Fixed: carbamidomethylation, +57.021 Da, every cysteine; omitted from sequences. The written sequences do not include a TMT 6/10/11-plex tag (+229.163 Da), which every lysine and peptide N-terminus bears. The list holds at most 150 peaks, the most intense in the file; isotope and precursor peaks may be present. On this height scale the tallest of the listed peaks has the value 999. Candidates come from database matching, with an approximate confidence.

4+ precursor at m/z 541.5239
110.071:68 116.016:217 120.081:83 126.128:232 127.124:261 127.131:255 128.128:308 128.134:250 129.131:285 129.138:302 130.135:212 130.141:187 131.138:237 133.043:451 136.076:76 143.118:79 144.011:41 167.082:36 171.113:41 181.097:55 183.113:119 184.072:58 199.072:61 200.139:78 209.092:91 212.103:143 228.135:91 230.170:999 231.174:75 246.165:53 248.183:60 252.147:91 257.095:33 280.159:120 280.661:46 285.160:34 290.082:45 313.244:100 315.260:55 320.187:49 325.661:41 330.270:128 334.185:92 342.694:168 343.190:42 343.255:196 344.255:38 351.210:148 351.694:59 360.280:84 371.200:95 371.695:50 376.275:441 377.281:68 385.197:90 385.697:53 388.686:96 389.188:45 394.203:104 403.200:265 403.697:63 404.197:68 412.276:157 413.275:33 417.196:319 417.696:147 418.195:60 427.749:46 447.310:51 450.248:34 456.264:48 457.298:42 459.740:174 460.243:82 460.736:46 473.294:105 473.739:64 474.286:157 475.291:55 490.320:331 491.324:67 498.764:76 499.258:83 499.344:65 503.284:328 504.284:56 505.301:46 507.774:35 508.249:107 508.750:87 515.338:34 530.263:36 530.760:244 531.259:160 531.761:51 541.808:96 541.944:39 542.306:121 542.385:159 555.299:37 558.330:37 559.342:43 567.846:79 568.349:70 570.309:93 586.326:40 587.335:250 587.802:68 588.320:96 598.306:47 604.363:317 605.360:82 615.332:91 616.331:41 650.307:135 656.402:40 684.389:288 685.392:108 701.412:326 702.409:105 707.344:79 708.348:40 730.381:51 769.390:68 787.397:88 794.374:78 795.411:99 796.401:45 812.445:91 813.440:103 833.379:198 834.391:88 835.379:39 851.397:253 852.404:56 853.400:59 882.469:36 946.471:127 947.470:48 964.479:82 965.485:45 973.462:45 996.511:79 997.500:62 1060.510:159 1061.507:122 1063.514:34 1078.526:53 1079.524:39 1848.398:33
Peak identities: -
Proposed sequence: none found
Observed mass: 2162.066 Da

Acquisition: Sample species: Homo sapiens. Conditions of this sample: material: vitreous humor. Peptides were generated by digestion with trypsin. Mass spectrometer: Orbitrap Exploris 480. Fragmentation method: HCD.